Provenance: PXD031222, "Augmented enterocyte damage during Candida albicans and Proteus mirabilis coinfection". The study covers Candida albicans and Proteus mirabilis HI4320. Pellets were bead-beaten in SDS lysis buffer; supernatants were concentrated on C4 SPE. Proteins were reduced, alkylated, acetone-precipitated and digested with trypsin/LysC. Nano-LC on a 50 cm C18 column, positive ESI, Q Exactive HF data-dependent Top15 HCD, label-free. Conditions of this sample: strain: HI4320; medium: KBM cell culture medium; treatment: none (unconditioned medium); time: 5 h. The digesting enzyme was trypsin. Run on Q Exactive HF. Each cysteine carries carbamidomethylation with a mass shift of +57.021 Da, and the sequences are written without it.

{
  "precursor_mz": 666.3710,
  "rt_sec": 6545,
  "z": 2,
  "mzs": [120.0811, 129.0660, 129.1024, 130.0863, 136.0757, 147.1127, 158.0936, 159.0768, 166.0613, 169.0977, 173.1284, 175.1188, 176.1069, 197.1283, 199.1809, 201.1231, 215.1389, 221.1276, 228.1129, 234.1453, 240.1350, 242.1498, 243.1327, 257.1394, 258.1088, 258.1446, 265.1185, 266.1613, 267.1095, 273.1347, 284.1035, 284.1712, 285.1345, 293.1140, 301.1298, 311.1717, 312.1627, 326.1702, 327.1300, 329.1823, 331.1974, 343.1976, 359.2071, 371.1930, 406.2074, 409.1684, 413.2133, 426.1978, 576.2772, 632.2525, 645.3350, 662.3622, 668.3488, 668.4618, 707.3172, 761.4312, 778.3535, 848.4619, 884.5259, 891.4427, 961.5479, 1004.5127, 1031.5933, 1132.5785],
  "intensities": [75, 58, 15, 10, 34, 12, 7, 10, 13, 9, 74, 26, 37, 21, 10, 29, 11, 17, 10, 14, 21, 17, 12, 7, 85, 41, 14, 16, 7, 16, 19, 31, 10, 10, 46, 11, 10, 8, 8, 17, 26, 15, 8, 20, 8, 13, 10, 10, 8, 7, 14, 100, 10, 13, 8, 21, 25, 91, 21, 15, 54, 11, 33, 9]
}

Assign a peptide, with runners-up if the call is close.
GAEIISVPAAFTR 0.99

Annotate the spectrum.
120.0811 [imm. F]; 129.0660 [b2]; 158.0936 [y1-NH3]; 175.1188 [y1]; 240.1350 [internal-PAA]; 258.1088 [b3]; 343.1976 [a4]; 371.1930 [b4]; 406.2074 [y3-NH3]; 645.3350 [y6-NH3]; 662.3622 [y6]; 761.4312 [y7]; 848.4619 [y8]; 961.5479 [y9]